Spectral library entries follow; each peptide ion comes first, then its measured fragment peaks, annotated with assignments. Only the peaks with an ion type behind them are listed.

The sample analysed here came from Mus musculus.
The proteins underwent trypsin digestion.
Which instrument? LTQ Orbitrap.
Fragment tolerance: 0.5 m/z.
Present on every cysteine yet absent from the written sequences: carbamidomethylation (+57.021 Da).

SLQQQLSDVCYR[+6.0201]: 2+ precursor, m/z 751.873
[504.37, 74%] y3
[585.37, 15%] b5
[603.46, 24%] y4
[708.43, 100%] y11^2
[718.47, 36%] y5
[785.52, 15%] b7
[805.33, 74%] y6
[918.45, 51%] y7
[981.60, 13%] b9-H2O
[999.66, 30%] b9
[1046.56, 24%] y8
[1174.72, 25%] y9
Estimated probability: 99%

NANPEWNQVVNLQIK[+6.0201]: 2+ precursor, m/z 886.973
[394.28, 12%] y3
[507.45, 9%] y4
[621.43, 32%] y5
[720.53, 21%] y6
[737.51, 100%] y12^2
[794.36, 45%] y13^2
[809.35, 8%] b7-NH3
[819.58, 12%] y7
[878.29, 14%] p-H2O^2
[1061.64, 27%] y9
[1135.51, 10%] b10-NH3
[1152.47, 14%] b10
[1247.68, 18%] y10
[1362.66, 10%] b12-NH3
[1379.52, 11%] b12
[1473.70, 65%] y12
[1474.80, 28%] y12 isotope
[1507.70, 9%] b13
[1620.65, 9%] b14
Estimated probability: 99%